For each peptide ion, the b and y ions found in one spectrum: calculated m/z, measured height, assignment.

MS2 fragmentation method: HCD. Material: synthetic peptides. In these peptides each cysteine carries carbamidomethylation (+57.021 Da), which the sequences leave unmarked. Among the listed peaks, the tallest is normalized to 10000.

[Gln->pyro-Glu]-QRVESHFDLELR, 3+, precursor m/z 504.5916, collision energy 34
175.119	2300 = y1
268.140	1000 = b2
288.203	6001 = y2
360.675	6001 = b6²⁺
367.209	400 = b3
396.716	200 = y6²⁺
417.246	1801 = y3
434.209	700 = b7²⁺
465.246	1200 = y7²⁺
491.723	8901 = b8²⁺
496.251	3999 = b4
508.762	1200 = y8²⁺
530.330	6802 = y4
548.265	1200 = b9²⁺
573.283	400 = y9²⁺
583.283	7100 = b5
612.786	1300 = b10²⁺
622.817	600 = y10²⁺
645.357	10000 = y5
720.342	4700 = b6
792.425	8599 = y6
929.484	100 = y7
982.438	300 = b8
1016.516	100 = y8

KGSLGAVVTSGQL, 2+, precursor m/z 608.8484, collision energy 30
132.102	2500 = y1
186.124	200 = b2
260.160	2000 = y2
273.156	300 = b3
307.187	300 = b7²⁺
317.182	1200 = y3
356.721	1000 = b8²⁺
386.240	600 = b4
404.214	800 = y4
407.245	1300 = b9²⁺
479.272	400 = b11²⁺
505.262	1300 = y5
514.298	2300 = b6
604.330	900 = y6
613.367	7002 = b7
703.398	300 = y7
712.435	10000 = b8
813.483	6602 = b9
900.515	4399 = b10
957.536	3501 = b11
1031.573	600 = y11
1085.595	2600 = b12

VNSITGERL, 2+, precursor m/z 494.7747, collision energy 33
132.102	4924 = y1
214.119	2837 = b2
288.203	597 = y2
301.151	2537 = b3
414.235	298 = b4
417.246	149 = y3
429.227	149 = b8²⁺
474.267	2388 = y4
575.315	10000 = y5
688.399	2537 = y6
775.431	7163 = y7
857.448	2537 = b8
889.474	2388 = y8

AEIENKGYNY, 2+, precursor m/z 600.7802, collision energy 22
182.081	3501 = y1
201.087	10000 = b2
296.124	3201 = y2
314.171	2500 = b3
443.214	1200 = b4
459.187	200 = y3
500.740	7100 = y8²⁺
510.243	2200 = b9²⁺
516.209	200 = y4
557.257	400 = b5
565.262	400 = y9²⁺
644.304	900 = y5
685.352	400 = b6
742.373	600 = b7
758.347	4500 = y6
887.389	8599 = y7
905.436	4099 = b8
1000.473	9800 = y8
1019.479	2900 = b9
1129.516	200 = y9

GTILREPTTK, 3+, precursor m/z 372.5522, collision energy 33
147.113	6802 = y1
159.076	2500 = b2
175.108	100 = y3²⁺
223.634	300 = y4²⁺
248.160	5000 = y2
272.160	200 = b3
349.208	1100 = y3
366.206	1300 = y6²⁺
384.224	200 = b7²⁺
422.748	10000 = y7²⁺
446.261	2000 = y4
479.290	5298 = y8²⁺
529.814	200 = y9²⁺
541.346	200 = b5
575.304	400 = y5
670.388	1400 = b6
731.405	1400 = y6
767.441	1000 = b7
844.489	1400 = y7

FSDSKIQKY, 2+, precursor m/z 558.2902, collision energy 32
182.081	2700 = y1
235.108	4800 = b2
310.176	5400 = y2
350.135	1300 = b3
383.727	1801 = y6²⁺
437.167	1200 = b4
438.235	2100 = y3
441.240	2100 = y7²⁺
467.753	1400 = b8²⁺
484.756	6499 = y8²⁺
551.319	2700 = y4
565.262	1801 = b5
678.346	3701 = b6
766.446	5200 = y6
806.404	4500 = b7
881.473	8799 = y7
934.499	800 = b8
968.505	10000 = y8

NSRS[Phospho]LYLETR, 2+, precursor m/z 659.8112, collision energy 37
175.119	3899 = y1
202.082	400 = b2
276.167	10000 = y2
358.183	1600 = b3
405.209	1200 = y3
518.293	1600 = y4
525.182	300 = b4
681.357	2700 = y5
794.441	2200 = y6
801.329	500 = b6
914.413	400 = b7
961.439	300 = y7
1043.456	300 = b8
1117.540	400 = y8